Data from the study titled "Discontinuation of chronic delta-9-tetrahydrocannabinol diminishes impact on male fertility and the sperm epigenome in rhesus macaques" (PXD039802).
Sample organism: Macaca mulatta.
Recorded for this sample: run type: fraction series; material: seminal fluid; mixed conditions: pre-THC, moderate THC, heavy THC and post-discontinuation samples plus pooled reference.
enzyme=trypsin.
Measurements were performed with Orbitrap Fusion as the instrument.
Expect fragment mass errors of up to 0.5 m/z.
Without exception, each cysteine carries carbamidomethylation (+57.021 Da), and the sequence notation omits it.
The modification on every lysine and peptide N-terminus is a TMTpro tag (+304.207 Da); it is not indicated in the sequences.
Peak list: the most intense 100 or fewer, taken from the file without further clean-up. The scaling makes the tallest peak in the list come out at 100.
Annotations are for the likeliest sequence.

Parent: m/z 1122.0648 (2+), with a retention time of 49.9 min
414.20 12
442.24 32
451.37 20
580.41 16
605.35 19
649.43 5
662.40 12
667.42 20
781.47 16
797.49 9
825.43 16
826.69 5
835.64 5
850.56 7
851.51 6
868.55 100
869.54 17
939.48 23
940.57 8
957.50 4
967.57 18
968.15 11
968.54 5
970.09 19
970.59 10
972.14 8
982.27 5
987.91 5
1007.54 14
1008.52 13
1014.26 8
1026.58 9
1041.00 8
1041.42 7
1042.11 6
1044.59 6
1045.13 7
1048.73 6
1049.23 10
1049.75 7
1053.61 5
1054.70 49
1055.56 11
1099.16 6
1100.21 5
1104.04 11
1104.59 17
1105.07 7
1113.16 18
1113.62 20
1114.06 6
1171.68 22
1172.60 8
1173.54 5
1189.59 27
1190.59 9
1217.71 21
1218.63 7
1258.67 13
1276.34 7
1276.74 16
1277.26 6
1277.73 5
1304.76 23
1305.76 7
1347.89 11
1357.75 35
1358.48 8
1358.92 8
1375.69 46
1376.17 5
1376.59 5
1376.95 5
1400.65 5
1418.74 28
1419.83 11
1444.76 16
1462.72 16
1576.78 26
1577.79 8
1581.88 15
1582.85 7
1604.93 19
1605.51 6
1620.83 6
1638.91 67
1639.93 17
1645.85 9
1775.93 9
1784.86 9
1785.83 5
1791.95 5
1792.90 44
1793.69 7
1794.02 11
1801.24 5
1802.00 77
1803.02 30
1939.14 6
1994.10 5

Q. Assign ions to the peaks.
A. 451.37: y1 +K | 580.41: y2 +E | 667.42: y3 +S | 781.47: y4 +N | 868.55: y5 +S | 967.57: y6 +V | 1054.70: y7 +S | 1217.71: y8 +Y | 1304.76: y9 +S | 1418.74: y10 +N | 1581.88: y11 +Y | 1638.91: y12 +G | 1802.00: y13 +Y | 442.24: b1 +H | 605.35: b2 +Y | 662.40: b3 +G | 825.43: b4 +Y | 939.48: b5 +N | 1026.58: b6 +S | 1189.59: b7 +Y | 1276.74: b8 +S | 1375.69: b9 +V | 1462.72: b10 +S | 1576.78: b11 +N | 1792.90: b13 +SE | 649.43: y3-H2O | 850.56: y5-H2O | 1400.65: y10-H2O | 1620.83: y12-H2O | 1784.86: y13-NH3 | 1171.68: b7-H2O | 1258.67: b8-H2O | 1357.75: b9-H2O | 1444.76: b10-H2O | 1645.85: b12-H2O | 414.20: a1 | 797.49: a4 | 1113.16: p-H2O++ | 869.54: y5 iso1 | 940.57: b5 iso1 | 1055.56: y7 iso1 | 1190.59: b7 iso1 | 1218.63: y8 iso1 | 1305.76: y9 iso1 | 1419.83: y10 iso1 | 1577.79: b11 iso1 | 1582.85: y11 iso1 | 1639.93: y12 iso1 | 1785.83: y13-NH3 iso1 | 1803.02: y13 iso1

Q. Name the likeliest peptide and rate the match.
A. HYGYNSYSVSNSEK
Probability correct: 99%

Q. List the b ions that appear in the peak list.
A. b1, b2, b3, b4, b5, b6, b7, b8, b9, b10, b11 and b13.